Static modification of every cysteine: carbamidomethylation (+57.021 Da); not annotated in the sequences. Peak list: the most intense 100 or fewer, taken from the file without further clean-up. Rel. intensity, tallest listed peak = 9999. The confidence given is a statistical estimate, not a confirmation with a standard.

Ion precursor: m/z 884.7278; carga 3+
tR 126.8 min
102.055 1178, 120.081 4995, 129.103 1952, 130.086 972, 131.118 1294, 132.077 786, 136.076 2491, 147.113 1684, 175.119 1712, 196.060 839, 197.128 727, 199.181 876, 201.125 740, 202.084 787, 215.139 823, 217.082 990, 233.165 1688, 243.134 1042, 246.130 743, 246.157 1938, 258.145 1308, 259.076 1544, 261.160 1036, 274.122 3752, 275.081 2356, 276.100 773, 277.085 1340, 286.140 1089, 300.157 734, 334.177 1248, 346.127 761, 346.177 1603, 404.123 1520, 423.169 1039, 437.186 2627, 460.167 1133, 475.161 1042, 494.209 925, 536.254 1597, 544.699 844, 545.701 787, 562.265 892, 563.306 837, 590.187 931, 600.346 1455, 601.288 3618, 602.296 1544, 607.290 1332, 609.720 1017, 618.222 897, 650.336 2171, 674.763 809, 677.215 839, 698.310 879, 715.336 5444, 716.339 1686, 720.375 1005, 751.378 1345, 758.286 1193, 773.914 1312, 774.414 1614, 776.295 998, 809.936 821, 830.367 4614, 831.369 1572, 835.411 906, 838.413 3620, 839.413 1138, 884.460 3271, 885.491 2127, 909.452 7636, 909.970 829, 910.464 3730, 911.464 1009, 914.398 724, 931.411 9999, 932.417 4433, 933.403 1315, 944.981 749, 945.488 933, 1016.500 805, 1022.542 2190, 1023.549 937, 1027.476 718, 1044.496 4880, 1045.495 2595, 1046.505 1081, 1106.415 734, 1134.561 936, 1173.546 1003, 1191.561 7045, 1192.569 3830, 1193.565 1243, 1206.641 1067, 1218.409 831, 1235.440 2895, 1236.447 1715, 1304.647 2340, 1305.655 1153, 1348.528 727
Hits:
- NCEADSVNSEEILFLTDNPEEAR	99%
PTMs: only the fixed ones
Calculated mass: 2651.1657 Da
Order not shown by the fragments: N1-C2, N8-S9, P19-E21
Annotated peaks: y1 175.119 | y2 246.157 | y5 601.288 | y6 715.336 | y7 830.367 | y8 931.411 | y9 1044.496 | y10 1191.561 | y11 1304.647 | y14++ 838.413 | b2 275.081 | b3 404.123 | b4 475.161 | b5 590.187 | b6 677.215 | b7 776.295 | b10 1106.415 | b11 1235.440 | b12 1348.528 | y6-NH3 698.310 | y9-NH3 1027.476 | y10-H2O 1173.546 | b7-H2O 758.286 | b11-NH3 1218.409 | LT-H2O internal 197.128 | NS internal 202.084 | LT internal 215.139 | SE internal 217.082 | LF-CO internal 233.165 | EI internal 243.134 | LF internal 261.160 | SEE internal 346.127 | NSEE internal 460.167 | imm E 102.055 | imm F 120.081 | y5 13C 602.296 | y6 13C 716.339 | y7 13C 831.369 | y8 13C 932.417 | y9 13C 1045.495 | y9 13C2 1046.505 | y10 13C 1192.569 | y10 13C2 1193.565 | b11 13C 1236.447 | y11 13C 1305.655
Further peaks fit a co-eluting peptide: LCYVALDFDQEM[Oxidation]QIASTSSSLEK/3 at m/z 884.41, with y1 147.113 | b2 274.122 | b3 437.186 | b4 536.254 | y5 563.306 | b5 607.290 | y6 650.336 | b6 720.375 | y7 751.378 | y9 909.452 | y10 1022.542

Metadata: The biological material was derived from Dreissena rostriformis bugensis. Sample conditions: material: digestive gland. The digest was prepared with trypsin. The spectra were recorded on Q Exactive HF-X.